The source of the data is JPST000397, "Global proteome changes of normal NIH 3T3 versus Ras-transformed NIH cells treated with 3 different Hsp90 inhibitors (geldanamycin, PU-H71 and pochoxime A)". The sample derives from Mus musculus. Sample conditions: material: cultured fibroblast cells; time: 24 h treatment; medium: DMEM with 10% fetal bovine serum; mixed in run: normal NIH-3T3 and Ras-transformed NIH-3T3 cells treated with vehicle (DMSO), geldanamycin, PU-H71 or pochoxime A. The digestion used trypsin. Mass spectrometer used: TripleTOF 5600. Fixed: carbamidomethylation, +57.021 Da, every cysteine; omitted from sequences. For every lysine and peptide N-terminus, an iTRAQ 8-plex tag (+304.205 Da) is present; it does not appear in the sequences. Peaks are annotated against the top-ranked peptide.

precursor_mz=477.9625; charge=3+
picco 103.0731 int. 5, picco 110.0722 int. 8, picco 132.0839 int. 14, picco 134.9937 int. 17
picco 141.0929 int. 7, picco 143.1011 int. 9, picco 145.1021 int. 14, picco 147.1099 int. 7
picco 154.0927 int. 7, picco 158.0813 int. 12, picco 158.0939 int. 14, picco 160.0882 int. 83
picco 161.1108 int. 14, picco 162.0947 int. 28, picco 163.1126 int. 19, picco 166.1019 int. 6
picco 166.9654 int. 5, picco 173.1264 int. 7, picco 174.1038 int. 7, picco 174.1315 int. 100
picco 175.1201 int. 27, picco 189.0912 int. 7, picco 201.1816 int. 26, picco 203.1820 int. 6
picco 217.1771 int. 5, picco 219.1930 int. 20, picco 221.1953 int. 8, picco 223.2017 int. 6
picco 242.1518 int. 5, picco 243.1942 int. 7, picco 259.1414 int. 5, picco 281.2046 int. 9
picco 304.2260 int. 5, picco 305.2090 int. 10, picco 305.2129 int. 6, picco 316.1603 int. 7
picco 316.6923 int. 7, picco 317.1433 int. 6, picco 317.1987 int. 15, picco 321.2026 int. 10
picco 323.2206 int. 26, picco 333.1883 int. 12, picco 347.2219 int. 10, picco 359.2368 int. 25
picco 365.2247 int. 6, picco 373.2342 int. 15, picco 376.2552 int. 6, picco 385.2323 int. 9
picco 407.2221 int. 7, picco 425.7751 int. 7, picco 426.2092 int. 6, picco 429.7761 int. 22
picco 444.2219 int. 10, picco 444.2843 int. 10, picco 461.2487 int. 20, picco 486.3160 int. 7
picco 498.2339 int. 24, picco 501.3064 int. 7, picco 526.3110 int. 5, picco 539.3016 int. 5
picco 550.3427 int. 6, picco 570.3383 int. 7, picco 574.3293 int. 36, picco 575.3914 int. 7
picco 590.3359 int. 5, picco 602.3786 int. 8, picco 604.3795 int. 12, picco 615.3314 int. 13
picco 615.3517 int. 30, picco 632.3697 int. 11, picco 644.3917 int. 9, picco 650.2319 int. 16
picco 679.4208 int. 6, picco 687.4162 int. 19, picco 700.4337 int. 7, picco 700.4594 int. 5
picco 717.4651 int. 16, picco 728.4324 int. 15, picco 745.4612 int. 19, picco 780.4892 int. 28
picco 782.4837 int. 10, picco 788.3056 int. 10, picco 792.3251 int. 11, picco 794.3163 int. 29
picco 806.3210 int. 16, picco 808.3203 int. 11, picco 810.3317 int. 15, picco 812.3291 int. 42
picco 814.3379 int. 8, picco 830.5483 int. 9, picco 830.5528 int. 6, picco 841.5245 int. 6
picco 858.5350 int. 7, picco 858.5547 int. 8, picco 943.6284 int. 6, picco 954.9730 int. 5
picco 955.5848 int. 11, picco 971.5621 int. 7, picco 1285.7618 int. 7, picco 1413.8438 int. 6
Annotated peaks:
m/z 175.1201: y(1)+
m/z 333.1883: y(3)+
m/z 461.2487: y(4)+
m/z 574.3293: y(5)+
m/z 687.4162: y(6)+
m/z 971.5621: y(9)+
m/z 632.3697: b(3)+
m/z 316.6923: b(3)++
m/z 745.4612: b(4)+
m/z 373.2342: b(4)++
m/z 858.5547: b(5)+
m/z 429.7761: b(5)++
m/z 486.3160: b(6)++
m/z 550.3427: b(7)++
m/z 158.0939: y(1)-NH3+
m/z 259.1414: y(2)-NH3+
m/z 316.1603: y(3)-NH3+
m/z 444.2219: y(4)-NH3+
m/z 782.4837: y(7)-H2O+
m/z 501.3064: b(2)-NH3+
m/z 615.3517: b(3)-NH3+
m/z 728.4324: b(4)-NH3+
m/z 841.5245: b(5)-NH3+
m/z 570.3383: b(8)-NH3++
m/z 604.3795: a(3)+
m/z 717.4651: a(4)+
m/z 830.5483: a(5)+
m/z 305.2129: tag ion
Plausible peptides:
- RGNLLLQGTR: 99%
Modified residues: only the fixed ones | Chemical formula: C54[13C]7H110N21[15N]O17 | Error: +2.2 ppm | Matched intensity: 28% | Backbone bonds with an ion: 7 of 9 | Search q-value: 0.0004